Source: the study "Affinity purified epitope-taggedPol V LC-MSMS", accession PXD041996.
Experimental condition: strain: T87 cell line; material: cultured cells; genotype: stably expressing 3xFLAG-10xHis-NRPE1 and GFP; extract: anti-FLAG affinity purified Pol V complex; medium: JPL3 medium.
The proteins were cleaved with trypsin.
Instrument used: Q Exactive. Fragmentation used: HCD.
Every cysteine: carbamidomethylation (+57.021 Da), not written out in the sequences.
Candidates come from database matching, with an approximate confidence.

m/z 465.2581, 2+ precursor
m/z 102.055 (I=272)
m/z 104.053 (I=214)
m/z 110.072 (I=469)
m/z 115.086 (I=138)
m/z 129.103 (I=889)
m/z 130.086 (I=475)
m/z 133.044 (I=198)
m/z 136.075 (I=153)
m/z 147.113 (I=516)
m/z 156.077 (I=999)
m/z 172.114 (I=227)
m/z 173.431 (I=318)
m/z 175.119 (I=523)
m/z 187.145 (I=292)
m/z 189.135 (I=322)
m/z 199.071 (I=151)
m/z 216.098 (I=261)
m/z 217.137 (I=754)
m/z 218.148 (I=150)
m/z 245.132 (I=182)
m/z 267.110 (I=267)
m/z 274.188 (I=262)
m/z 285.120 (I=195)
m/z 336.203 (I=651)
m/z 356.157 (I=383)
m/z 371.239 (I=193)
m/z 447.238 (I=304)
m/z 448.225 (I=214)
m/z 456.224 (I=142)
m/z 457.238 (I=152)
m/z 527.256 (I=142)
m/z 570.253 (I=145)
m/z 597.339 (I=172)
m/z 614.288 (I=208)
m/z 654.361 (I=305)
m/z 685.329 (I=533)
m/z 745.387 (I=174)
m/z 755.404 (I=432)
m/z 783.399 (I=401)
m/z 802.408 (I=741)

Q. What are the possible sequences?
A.
1) TLRPEGEK, firm

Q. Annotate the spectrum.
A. Imm-E 102.055, y1-H2O 129.103, y1-NH3 130.086, y1 147.113, a2 187.145, b3 371.239, b5 597.339, b6 654.361, a7 755.404, b7 783.399

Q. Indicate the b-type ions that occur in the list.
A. b3, b5, b6 and b7.

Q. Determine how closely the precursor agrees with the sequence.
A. theoretical_mz=465.2562; error=+4.1 ppm.